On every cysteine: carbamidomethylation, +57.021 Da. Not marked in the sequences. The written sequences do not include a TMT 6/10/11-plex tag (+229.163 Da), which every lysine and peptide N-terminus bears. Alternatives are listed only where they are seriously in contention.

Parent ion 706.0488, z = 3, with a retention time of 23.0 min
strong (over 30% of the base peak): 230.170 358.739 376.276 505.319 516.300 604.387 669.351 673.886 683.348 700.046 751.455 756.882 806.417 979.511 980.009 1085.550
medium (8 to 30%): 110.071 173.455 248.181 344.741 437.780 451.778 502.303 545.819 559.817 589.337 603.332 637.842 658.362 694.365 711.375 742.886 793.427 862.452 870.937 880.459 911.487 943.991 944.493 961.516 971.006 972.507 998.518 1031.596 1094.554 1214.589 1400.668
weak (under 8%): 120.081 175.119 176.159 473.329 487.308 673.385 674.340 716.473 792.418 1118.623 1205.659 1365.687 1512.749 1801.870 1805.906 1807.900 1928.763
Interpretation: KEWESSCFVEK, very strong
PTMs: only the fixed ones
Monoisotopic mass: 2115.1279 Da
Mass error: -1.6 ppm
Backbone bonds with an ion: 9 of 10
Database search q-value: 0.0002
Source protein: Proteasome activator complex subunit 4 (PSME4, Q14997)
Protein positions: 1261-1271
Species: Homo sapiens
Observed mass: 2115.125 Da
Annotation:
m/z 120.08: Imm-F
m/z 230.17: tag ion
m/z 358.74: b(2)++
m/z 376.28: y(1)+
m/z 451.78: b(3)++
m/z 487.31: y(2)-H2O+
m/z 505.32: y(2)+
m/z 516.30: b(4)++
m/z 559.82: b(5)++
m/z 603.33: b(6)++
m/z 604.39: y(3)+
m/z 674.34: b(7)-H2O++
m/z 683.35: b(7)++
m/z 700.05: precursor-H2O+++
m/z 716.47: b(2)+
m/z 751.46: y(4)+
m/z 756.88: b(8)++
m/z 806.42: b(9)++
m/z 870.94: b(10)++
m/z 911.49: y(5)+
m/z 998.52: y(6)+
m/z 1031.60: b(4)+
m/z 1085.55: y(7)+
m/z 1118.62: b(5)+
m/z 1205.66: b(6)+
m/z 1214.59: y(8)+
m/z 1365.69: b(7)+
m/z 1400.67: y(9)+
m/z 1512.75: b(8)+

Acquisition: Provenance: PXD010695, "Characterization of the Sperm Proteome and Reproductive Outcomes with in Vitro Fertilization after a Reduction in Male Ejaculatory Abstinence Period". Sample from Homo sapiens. The sample: material: sperm from semen; clinical group: normal. Digestion enzyme: trypsin. Fragment spectra were generated by HCD and measured on Orbitrap Fusion.